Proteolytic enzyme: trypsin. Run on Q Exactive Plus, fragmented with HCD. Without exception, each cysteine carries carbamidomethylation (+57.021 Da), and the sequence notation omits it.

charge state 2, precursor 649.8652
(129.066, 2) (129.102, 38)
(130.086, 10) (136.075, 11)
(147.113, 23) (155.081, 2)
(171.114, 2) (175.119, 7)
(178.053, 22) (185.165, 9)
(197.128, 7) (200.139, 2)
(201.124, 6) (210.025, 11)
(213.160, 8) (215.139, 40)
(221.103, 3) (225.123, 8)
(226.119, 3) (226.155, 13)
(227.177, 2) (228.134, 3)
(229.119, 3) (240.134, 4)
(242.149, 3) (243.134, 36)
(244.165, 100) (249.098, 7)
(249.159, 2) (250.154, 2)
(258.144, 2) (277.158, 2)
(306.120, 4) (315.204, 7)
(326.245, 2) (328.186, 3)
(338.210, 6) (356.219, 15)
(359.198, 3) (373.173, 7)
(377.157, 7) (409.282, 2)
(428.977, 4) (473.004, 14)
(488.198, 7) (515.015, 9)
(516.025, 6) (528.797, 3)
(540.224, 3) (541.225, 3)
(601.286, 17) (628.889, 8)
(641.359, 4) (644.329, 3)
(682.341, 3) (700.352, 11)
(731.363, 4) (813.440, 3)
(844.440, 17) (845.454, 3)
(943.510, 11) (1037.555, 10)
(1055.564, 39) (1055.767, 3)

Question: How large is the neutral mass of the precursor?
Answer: 1297.716 Da, where the mass equals 2 times (m/z − 1.00728).

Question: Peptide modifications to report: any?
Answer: No, nothing to report.

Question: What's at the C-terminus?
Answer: K, that is, lysine.

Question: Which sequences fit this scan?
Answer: ELLVLDEKDPK (almost certain)

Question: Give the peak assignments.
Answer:
m/z 129.102: y1-H2O
m/z 130.086: y1-NH3
m/z 147.113: y1
m/z 185.165: int(LV-CO)
m/z 201.124: int(LD-CO)
m/z 213.160: int(LV)
m/z 215.139: a2
m/z 225.123: b2-H2O
m/z 226.155: y2-H2O
m/z 227.177: int(LL)
m/z 229.119: int(LD)
m/z 240.134: int(EK-H2O)
m/z 243.134: b2
m/z 244.165: y2
m/z 258.144: int(EK)
m/z 326.245: int(LLV)
m/z 328.186: int(VLD)
m/z 338.210: b3-H2O
m/z 356.219: b3
m/z 373.173: int(DEK)
m/z 488.198: int(DEKD)
m/z 528.797: y9++
m/z 731.363: y6
m/z 844.440: y7
m/z 943.510: y8
m/z 1037.555: b9-H2O
m/z 1055.564: b9